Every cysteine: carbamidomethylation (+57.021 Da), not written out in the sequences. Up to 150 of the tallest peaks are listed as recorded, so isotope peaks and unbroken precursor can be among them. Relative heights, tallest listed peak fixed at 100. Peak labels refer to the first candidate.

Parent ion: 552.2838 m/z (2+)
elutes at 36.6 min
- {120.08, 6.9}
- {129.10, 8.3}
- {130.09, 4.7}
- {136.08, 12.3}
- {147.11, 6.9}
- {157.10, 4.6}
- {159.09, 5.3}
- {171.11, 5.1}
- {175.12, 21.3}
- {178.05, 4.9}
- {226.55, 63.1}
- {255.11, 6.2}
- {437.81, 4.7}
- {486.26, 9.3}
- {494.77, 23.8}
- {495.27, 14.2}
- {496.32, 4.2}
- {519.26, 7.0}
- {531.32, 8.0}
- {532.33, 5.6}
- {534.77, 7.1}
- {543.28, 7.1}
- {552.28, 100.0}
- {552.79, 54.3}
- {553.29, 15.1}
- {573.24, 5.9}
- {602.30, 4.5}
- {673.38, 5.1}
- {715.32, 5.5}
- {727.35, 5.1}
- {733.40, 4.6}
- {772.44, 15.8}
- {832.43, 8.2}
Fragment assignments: y1 +R at 175.12, y5 at 531.32, y7 +WD at 832.43, y8^2 +R at 494.77, b4 at 573.24, b6 +AA at 715.32, y8-NH3^2 at 486.26, b2-NH3 at 255.11, precursor-H2O^2 at 543.28, precursor^2 at 552.28, imm. W at 159.09, y8^2 iso1 at 495.27, precursor^2 iso1 at 552.79, precursor^2 iso2 at 553.29
Putative peptide: DRWDAALTR
Assignment confidence: 99%
Other candidates: none in contention
Calculated monoisotopic mass: 1102.5520 Da | Mass error: +1.0 ppm | Cleavages seen: 5 of 8 | Precursor neutral mass: 1102.553 Da | Order taken from the database: W3-D4, L7-T8

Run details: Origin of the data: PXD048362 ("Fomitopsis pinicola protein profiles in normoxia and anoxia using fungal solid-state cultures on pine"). Sample origin: Fomitopsis pinicola. Digestion protease: trypsin. These spectra were measured on Orbitrap Exploris 480.